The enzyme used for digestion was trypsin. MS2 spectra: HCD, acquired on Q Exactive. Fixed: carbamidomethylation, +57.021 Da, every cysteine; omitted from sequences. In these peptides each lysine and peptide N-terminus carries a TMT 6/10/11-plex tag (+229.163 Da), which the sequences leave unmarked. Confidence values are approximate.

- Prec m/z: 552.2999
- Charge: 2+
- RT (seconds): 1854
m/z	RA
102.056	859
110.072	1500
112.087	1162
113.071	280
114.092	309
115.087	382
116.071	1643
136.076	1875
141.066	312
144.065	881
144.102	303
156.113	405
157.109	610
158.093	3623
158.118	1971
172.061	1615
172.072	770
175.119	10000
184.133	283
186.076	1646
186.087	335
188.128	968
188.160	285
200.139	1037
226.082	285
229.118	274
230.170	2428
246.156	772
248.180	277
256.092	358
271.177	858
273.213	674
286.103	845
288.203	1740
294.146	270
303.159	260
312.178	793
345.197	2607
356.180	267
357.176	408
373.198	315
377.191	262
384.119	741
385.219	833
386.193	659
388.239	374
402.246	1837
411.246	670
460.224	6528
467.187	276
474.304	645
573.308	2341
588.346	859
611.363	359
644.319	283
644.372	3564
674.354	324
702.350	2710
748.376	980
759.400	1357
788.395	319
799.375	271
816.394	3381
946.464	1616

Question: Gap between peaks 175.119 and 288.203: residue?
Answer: The two peaks differ by 113.084; this matches leucine or isoleucine (L/I), residue mass 113.084.

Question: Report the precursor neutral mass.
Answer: The neutral mass is 1102.585 Da, from (m/z − 1.00728) × 2.

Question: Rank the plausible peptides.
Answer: {"DDLENIR": "98%"}

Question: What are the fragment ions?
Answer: y1 at 175.119; b2 at 460.224; y1-NH3 at 158.093; y5 at 644.372; b5 at 816.394; b4 at 702.350; b1 at 345.197; cleaved tag at 230.170; b3 at 573.308; y3 at 402.246; y2 at 288.203; y6 at 759.400; R-NH3 immonium at 112.087; E immonium at 102.056; y2-NH3 at 271.177; y3-NH3 at 385.219; y1-H2O at 157.109; internal-LEN at 357.176; a4 at 674.354; a5 at 788.395; internal-DL at 229.118; b5-NH3 at 799.375

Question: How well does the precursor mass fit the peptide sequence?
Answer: The calculated m/z is 552.2983, so the error is +2.8 ppm.

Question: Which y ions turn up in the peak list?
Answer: y1, y2, y3, y5 and y6.

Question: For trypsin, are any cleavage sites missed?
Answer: It has none.